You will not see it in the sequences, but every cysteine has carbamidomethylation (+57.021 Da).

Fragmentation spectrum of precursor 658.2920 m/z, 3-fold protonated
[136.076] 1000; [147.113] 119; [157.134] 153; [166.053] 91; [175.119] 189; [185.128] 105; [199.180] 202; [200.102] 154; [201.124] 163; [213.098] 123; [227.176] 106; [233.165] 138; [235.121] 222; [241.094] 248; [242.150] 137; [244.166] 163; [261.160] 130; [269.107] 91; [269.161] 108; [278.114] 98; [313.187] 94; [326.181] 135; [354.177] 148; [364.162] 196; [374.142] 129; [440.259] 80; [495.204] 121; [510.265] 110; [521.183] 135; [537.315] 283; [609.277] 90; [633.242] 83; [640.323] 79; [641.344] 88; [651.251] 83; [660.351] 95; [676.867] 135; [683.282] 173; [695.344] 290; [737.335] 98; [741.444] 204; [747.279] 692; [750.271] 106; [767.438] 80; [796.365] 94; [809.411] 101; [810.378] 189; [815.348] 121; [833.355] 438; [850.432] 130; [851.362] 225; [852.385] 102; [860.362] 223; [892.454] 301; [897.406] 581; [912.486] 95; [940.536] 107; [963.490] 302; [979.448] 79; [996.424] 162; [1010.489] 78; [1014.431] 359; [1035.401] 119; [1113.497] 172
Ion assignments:
136.076  immonium Y
747.279  y6
833.355  b7-H2O
1014.431  b8
851.362  b7
860.362  y7
235.121  b2
364.162  internal-PEH
683.282  y6-CH4SO
1113.497  b9
996.424  b8-H2O
521.183  y4
374.142  y6++
495.204  internal-PEHM
796.365  y7-CH4SO
166.053  y1
651.251  b5
633.242  b5-H2O
Candidate sequences: {"HPWDDISYVLPEHMSM[Oxidation]": "favoured", "HPWDDISYVLPEHM[Oxidation]SM": "outside chance"}
Neutral mass: 1971.854 Da

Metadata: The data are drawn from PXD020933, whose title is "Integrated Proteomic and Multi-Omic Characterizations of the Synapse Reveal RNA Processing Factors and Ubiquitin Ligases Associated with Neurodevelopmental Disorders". The study's record names Homo sapiens and Mus musculus. The study maps the composition of the excitatory synapse by proteomics of postsynaptic density (PSD) preparations from human iPSC-derived induced neurons and third-trimester fetal human cortex. It also maps the interactors of the neurodevelopmental disorder proteins CUL3 and DDX3X by immunoprecipitation from adult mouse cortex, with IgG as control. Sample details: strain: hiPSC-derived induced neurons; material: induced neurons; time: 3 weeks; extract: postsynaptic density fraction. Protein digestion was performed with trypsin. Spectra were acquired by HCD fragmentation; the instrument was Q Exactive.